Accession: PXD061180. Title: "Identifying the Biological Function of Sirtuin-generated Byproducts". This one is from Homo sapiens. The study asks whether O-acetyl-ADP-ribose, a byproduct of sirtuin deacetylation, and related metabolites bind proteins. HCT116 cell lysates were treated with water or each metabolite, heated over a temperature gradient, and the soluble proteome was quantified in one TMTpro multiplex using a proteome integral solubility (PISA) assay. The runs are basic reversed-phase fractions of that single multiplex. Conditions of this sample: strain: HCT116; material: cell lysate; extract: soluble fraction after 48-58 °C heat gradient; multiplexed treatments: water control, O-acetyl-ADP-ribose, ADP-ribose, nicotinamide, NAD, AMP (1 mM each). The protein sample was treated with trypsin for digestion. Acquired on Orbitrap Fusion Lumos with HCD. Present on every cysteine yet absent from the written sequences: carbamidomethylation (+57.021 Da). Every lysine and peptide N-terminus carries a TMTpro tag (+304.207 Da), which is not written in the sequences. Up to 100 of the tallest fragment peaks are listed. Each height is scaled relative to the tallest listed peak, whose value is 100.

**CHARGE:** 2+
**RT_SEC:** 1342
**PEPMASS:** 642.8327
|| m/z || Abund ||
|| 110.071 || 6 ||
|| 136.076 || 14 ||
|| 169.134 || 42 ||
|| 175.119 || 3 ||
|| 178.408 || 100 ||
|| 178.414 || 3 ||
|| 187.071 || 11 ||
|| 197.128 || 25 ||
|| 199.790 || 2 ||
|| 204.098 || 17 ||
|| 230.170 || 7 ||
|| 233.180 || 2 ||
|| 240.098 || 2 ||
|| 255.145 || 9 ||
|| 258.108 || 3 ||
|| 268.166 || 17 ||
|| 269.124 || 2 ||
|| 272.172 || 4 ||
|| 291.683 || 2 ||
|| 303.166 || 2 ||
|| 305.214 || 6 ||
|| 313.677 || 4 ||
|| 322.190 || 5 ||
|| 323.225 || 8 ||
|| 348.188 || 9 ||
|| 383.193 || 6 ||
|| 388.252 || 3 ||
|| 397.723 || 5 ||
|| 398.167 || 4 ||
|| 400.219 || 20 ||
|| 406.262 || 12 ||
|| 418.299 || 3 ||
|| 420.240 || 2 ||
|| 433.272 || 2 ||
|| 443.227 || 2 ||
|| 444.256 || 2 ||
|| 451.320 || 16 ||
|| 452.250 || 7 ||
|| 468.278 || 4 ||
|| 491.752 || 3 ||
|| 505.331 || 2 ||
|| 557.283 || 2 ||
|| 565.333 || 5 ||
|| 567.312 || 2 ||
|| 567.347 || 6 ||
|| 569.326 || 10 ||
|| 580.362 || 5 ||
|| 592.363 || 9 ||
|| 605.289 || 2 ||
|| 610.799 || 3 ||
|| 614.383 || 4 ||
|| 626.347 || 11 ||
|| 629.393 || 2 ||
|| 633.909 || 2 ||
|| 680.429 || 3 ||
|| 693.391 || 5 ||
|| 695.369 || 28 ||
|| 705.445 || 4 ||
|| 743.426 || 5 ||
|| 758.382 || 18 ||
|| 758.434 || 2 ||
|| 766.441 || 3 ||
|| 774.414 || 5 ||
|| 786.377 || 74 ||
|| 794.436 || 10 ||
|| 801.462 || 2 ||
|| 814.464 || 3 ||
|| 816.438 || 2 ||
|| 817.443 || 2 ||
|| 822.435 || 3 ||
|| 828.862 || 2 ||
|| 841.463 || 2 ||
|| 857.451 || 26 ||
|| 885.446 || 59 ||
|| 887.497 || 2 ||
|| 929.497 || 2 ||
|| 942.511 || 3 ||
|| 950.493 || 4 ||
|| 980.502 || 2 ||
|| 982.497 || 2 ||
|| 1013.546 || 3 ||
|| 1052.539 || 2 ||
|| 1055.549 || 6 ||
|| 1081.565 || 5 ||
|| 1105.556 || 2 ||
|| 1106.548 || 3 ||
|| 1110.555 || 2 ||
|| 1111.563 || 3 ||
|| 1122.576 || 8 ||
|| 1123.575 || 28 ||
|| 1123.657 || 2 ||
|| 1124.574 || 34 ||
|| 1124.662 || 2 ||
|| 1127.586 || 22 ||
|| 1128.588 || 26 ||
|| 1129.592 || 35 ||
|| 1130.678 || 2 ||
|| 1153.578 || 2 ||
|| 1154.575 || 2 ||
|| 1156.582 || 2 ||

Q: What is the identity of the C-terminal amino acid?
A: Asparagine, symbol N.

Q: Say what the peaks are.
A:
ion	m/z
y2	204.098
y3	303.166
y4	400.219
b1	406.262
b2	569.326
b3	626.347
b4	786.377
b5	885.446
b6	982.497
b7	1081.565
y2-NH3	187.071
y4-NH3	383.193
a4	758.382
a5	857.451
internal PVA	268.166
Imm-Y	136.076
intact tag	305.214

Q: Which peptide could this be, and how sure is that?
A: TYGCVPVAN
Match probability: 0.99

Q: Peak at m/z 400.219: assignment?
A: The annotation at m/z 400.219 is y4, which stands for the last 4 residues (PVAN), charge 1+.

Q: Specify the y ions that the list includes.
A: y2, y3 and y4.

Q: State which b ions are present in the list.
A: b1, b2, b3, b4, b5, b6 and b7.

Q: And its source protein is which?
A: Sperm-associated antigen 7 (SPAG7, O75391), residues 188 to 196.